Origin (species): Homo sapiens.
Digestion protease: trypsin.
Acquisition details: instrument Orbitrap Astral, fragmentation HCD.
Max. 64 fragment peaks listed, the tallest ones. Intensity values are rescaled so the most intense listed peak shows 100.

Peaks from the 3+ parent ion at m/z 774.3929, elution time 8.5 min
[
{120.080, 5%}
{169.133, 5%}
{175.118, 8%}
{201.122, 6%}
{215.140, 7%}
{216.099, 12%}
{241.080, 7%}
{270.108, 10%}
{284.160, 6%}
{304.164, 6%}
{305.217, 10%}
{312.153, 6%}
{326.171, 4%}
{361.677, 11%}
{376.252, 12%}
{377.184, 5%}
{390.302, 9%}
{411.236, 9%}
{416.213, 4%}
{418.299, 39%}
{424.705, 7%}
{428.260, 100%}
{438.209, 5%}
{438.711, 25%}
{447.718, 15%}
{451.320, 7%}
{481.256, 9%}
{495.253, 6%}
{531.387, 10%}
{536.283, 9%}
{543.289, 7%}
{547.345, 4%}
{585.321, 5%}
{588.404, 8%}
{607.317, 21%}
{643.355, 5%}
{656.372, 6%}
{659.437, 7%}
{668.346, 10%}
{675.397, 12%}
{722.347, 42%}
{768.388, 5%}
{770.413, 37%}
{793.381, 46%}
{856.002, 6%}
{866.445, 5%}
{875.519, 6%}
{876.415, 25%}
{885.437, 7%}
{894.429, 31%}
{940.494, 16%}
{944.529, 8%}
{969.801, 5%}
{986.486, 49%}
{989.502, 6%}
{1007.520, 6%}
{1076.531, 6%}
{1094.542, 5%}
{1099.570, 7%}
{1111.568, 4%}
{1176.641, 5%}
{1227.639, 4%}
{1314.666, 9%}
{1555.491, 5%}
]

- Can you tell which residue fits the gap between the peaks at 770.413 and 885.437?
  The difference is 115.024, which corresponds to asparagine (N) with deamidation, residue mass 115.027.

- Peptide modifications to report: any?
  Yes, it has a TMTpro tag on the N-terminus, carbamidomethylation on C2 and deamidation on N12.

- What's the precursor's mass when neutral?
  2320.157 Da = 3 × (m/z − 1.00728).

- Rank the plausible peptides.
  * [+304.2071]-AC[+57.0215]ADATLSQITN[+0.9840]NIDPVGR | 98%

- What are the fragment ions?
    175.118 y1
  428.260 y4
  543.289 y5
  656.372 y6
  770.413 y7
  885.437 y8
  986.486 y9
  1099.570 y10
  1227.639 y11
  1314.666 y12
  376.252 b1
  536.283 b2
  607.317 b3
  722.347 b4
  793.381 b5
  894.429 b6
  1007.520 b7
  1094.542 b8
  411.236 y4-NH3
  876.415 b6-H2O
  989.502 b7-H2O
  1076.531 b8-H2O
  768.388 parent-H2O 3+
  201.122 internal-LS
  215.140 internal-TL
  216.099 internal-SQ
  312.153 internal-DPV
  326.171 internal-IDP

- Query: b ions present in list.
  b1, b2, b3, b4, b5, b6, b7 and b8.

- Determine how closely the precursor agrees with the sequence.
  The theoretical m/z is 774.3957, which gives an error of -3.7 ppm.

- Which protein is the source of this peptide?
  Guanine nucleotide-binding protein G(I)/G(S)/G(T) subunit beta-1 (GNB1, P62873), residues 24 to 42.

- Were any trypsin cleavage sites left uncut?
  None.